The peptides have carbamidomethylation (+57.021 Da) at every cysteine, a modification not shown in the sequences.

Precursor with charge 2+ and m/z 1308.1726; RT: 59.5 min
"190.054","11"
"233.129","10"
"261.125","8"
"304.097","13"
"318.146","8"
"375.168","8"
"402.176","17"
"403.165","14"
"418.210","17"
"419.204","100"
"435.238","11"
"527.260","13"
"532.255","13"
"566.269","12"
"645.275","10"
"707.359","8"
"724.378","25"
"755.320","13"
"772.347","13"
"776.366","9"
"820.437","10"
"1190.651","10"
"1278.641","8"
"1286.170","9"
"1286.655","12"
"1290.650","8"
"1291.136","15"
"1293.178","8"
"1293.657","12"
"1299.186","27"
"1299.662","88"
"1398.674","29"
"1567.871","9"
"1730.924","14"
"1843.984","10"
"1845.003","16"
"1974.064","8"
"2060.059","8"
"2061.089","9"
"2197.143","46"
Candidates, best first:
#1 RFDHSEIYTYIGSVVISVNPYR (confidence 90%)
Mods: none
Elemental formula: C120H179N31O35
Share of listed intensity explained: 62%
Backbone bonds with an ion: 7 of 21
Precursor neutral mass: 2614.331 Da
Order not fixed by the main ion series: R1-D3, S5-E6, T9-I11, G12-N19, P20-R22
Peak annotations:
- 233.129: internal PY-CO
- 261.125: internal PY
- 375.168: internal NPY
- 402.176: b3-NH3
- 418.210: y3-NH3
- 419.204: b3
- 435.238: y3
- 532.255: y4-NH3
- 755.320: b6-NH3
- 772.347: b6
- 776.366: b13-H2O 2+
- 1190.651: y11
- 1299.186: prec-H2O 2+
- 1299.662: prec-NH3 2+
- 1567.871: y14
- 1730.924: y15
- 1843.984: y16
- 2060.059: y18
- 2197.143: y19

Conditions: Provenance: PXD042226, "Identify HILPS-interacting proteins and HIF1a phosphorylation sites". The sample was taken from Homo sapiens. Recorded for this sample: material: in vitro kinase reaction (recombinant GST-HIF1a); treatment: kinase: PLK1 T210D (active). Digestion: trypsin. Mass spectrometer Q Exactive, fragmentation HCD.